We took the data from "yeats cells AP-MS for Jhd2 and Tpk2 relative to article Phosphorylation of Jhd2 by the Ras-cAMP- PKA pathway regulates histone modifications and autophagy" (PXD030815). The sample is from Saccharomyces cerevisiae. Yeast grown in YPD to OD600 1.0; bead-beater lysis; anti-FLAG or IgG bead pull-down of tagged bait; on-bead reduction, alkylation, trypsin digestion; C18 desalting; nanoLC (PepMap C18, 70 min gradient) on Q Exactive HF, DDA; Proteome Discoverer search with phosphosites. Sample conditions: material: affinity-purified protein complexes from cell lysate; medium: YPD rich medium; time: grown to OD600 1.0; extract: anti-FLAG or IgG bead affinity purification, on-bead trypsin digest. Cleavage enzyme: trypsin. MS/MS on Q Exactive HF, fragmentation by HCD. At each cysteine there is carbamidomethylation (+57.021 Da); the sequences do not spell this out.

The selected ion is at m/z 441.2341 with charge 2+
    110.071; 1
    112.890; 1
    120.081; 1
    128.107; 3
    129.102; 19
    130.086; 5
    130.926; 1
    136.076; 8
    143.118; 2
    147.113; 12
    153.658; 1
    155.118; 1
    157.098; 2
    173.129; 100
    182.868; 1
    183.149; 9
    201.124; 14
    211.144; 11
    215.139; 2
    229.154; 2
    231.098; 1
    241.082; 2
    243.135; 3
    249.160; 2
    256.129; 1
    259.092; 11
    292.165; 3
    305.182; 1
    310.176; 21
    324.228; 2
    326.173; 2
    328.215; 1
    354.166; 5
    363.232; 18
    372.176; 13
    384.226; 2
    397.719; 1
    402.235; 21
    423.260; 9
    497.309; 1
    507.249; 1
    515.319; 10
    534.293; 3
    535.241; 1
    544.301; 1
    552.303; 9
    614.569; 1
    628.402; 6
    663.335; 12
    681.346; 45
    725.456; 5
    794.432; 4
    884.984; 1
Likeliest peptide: SLEELYK (99%)
PTMs: none
Calculated monoisotopic mass: 880.4542 Da
Precursor mass error: -0.6 ppm
Bond coverage: 6 of 6
Protein match: Mitochondrial protein import protein MAS5 (YDJ1, P25491)
Position in protein: 123-129
Taxon: Saccharomyces cerevisiae
Precursor neutral mass: 880.454 Da
Termini: one end was not made by the enzyme
Residues the ladder does not order: none
Peaks accounted for:
* 129.10 = y1-H2O
* 130.09 = y1-NH3
* 136.08 = imm. Y
* 147.11 = y1
* 173.13 = a2
* 201.12 = b2
* 215.14 = int(LE-CO)
* 231.10 = int(EE-CO)
* 241.08 = int(EE-H2O)
* 243.14 = int(LE)
* 259.09 = int(EE)
* 292.17 = y2-H2O
* 310.18 = y2
* 354.17 = int(LEE-H2O)
* 372.18 = int(LEE)
* 397.72 = y6++
* 423.26 = y3
* 534.29 = y4-H2O
* 535.24 = int(EELY)
* 552.30 = y4
* 663.34 = y5-H2O
* 681.35 = y5
* 794.43 = y6